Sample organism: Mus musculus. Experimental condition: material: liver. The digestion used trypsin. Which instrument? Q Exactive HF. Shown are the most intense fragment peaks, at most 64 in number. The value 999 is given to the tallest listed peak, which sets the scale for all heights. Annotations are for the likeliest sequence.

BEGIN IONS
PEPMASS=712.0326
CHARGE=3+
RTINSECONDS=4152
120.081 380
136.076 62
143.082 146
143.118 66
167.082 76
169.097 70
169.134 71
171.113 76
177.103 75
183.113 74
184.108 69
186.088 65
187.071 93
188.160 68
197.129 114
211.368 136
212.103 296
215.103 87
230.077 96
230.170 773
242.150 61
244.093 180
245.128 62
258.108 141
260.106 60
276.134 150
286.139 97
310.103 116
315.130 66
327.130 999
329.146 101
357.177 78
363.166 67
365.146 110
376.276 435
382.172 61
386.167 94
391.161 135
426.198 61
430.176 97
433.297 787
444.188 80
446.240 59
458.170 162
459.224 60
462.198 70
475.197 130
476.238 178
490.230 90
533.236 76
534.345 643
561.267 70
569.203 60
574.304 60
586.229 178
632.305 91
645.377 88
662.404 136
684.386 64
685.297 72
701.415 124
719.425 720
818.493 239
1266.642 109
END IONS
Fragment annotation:
y1: 376.276
y2: 433.297
y3: 534.345
y4: 662.404
y5: 719.425
y6: 818.493
b2: 143.082
b3: 242.150
b4: 357.177
b7: 632.305
y4-NH3: 645.377
y5-H2O: 701.415
internal-DAG: 244.093
internal-AGF: 276.134
internal-AVD: 286.139
internal-PND: 327.130
internal-DAGF: 391.161
internal-VPND: 426.198
internal-PNDM: 458.170
internal-PNDMQ: 586.229
internal-PNDMQV: 685.297
imm(F): 120.081
cleaved tag: 230.170
Top candidate: AAVDAGFVPNDMQVGQTGK(+229.16)
How sure: 0.99
Other candidates: none close
Mods: a TMT 6/10/11-plex tag on K19 | Molecular formula: C89[13C]4H149N24[15N]O30S | Precursor error: +1.5 ppm | Explained intensity: 65% | Backbone bonds with an ion: 10 of 18 | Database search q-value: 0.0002 | From protein: Electron transfer flavoprotein subunit alpha, mitochondrial (Etfa, Q99LC5) | Protein's organism: Mus musculus